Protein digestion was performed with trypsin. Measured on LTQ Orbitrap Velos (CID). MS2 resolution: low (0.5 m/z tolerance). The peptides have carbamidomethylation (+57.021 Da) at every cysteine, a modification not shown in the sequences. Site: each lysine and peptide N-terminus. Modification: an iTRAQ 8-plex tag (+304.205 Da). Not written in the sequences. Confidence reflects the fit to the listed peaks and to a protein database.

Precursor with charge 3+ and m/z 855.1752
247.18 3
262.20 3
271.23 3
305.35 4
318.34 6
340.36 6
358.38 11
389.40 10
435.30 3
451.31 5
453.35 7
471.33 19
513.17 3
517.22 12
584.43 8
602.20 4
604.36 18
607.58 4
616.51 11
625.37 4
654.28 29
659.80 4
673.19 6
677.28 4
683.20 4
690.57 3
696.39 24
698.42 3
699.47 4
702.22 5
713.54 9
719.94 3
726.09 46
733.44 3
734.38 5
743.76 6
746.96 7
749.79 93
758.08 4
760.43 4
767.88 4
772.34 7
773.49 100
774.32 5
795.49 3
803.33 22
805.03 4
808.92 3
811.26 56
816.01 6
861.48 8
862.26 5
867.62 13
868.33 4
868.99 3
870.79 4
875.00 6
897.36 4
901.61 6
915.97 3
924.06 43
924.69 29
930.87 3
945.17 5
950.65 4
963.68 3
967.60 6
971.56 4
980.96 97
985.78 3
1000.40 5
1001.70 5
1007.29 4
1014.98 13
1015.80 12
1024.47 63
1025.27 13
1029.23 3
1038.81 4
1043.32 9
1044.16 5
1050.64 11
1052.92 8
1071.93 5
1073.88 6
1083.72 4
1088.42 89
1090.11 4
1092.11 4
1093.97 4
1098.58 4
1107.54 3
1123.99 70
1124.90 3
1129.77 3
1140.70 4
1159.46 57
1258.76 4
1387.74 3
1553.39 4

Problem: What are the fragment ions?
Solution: 247.18: y(2)+ +LD | 318.34: y(3)+ +A | 389.40: y(4)+ +A | 517.22: y(6)+ +GA | 604.36: y(7)+ +S | 803.33: b(9)++ | 867.62: b(10)++ +E | 924.06: b(11)++ +I | 1024.47: b(13)++ +IS | 1052.92: b(14)++ +G | 1088.42: b(15)++ +A | 1123.99: b(16)++ +A | 1159.46: b(17)++ +A | 471.33: y(10)-H2O++ | 980.96: b(12)++ or y(16)++

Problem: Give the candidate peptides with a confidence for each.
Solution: QAVITKELIEIISGAAALD
How sure: secure, 99%

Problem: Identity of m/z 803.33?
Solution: The ion observed at m/z 803.33 is b(9)++. It represents the first 9 residues (QAVITKELI), charge 2+.

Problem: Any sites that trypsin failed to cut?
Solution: The number of missed sites is 1: after K6.

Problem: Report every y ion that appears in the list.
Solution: y2, y3, y4, y6 and y7.